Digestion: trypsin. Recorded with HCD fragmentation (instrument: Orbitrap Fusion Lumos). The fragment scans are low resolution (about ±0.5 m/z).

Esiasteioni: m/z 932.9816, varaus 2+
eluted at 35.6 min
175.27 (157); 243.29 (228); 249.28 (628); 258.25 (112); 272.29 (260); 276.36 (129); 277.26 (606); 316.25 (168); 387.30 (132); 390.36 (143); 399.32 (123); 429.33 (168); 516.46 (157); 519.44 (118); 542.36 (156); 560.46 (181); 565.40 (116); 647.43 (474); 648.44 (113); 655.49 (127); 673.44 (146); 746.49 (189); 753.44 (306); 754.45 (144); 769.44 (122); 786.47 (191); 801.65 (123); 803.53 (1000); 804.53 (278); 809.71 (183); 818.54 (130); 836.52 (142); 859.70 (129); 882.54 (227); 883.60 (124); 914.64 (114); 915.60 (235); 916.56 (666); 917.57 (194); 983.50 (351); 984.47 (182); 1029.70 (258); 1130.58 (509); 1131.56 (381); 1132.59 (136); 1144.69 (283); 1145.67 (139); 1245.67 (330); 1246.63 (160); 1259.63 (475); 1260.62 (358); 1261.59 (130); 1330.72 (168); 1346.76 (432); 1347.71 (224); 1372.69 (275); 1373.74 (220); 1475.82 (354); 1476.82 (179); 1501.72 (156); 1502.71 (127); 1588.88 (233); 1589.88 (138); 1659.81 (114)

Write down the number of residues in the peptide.
Residue count: 16.

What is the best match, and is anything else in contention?
YIIETTDIIGVNQEEK
Confidence: high

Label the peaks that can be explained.
249.28 -> a2+, 258.25 -> y2-H2O+, 276.36 -> y2+, 277.26 -> b2+, 387.30 -> y3-H2O+, 390.36 -> b3+, 519.44 -> b4+, 647.43 -> y5+, 648.44 -> y5+ isotope, 746.49 -> y6+, 786.47 -> y7-NH3+, 803.53 -> y7+, 804.53 -> y7+ isotope, 818.54 -> b7-H2O+, 836.52 -> b7+, 916.56 -> y8+, 917.57 -> y8+ isotope, 1029.70 -> y9+, 1144.69 -> y10+, 1145.67 -> y10+ isotope, 1245.67 -> y11+, 1246.63 -> y11+ isotope, 1346.76 -> y12+, 1347.71 -> y12+ isotope, 1475.82 -> y13+, 1476.82 -> y13+ isotope, 1588.88 -> y14+